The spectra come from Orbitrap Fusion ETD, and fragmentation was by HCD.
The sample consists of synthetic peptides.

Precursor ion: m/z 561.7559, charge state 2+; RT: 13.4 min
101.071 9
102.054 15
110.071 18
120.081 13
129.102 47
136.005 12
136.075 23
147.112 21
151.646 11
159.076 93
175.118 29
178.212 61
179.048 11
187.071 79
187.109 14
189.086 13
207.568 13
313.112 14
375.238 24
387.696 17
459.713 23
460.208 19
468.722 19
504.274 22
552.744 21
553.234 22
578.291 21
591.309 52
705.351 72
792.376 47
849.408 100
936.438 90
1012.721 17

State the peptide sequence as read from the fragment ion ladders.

The 2+ precursor ion, m/z 561.7559, has neutral mass 1121.497 Da.

From a start of water plus a proton (19.018), the y ions read from the C-terminal end:
y1 175.118: +156.100 = R
y3 375.238: +200.120 = a gap that fits L/I + S, or T + V (order open)
y4 504.274: +129.036 = E
y5 591.309: +87.035 = S
y6 705.351: +114.042 = N
y7 792.376: +87.025 = S
y8 849.408: +57.032 = G
y9 936.438: +87.030 = S
Beyond the last y ion, up to the whole peptide (MH+): 186.07 = a gap that fits W, or A + D, or E + G (order open)

Putting the steps together: <gap 186.07>SGSNSE<gap 200.120>R. This is not a full sequence.

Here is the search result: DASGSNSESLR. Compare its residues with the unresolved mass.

The gap of 186.07 is DA, calculated 186.064.
The gap of 200.120 is SL, calculated 200.116.
Its calculated mass is 1121.495 Da, and the precursor gives 1121.497.

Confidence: 99%
Fragment matches:
102.054,imm E
159.076,a2
175.118,y1
187.071,b2
313.112,b4-H2O
375.238,y3
459.713,y9-H2O 2+
460.208,y9-NH3 2+
468.722,y9 2+
504.274,y4
552.744,precursor-H2O 2+
591.309,y5
705.351,y6
792.376,y7
849.408,y8
936.438,y9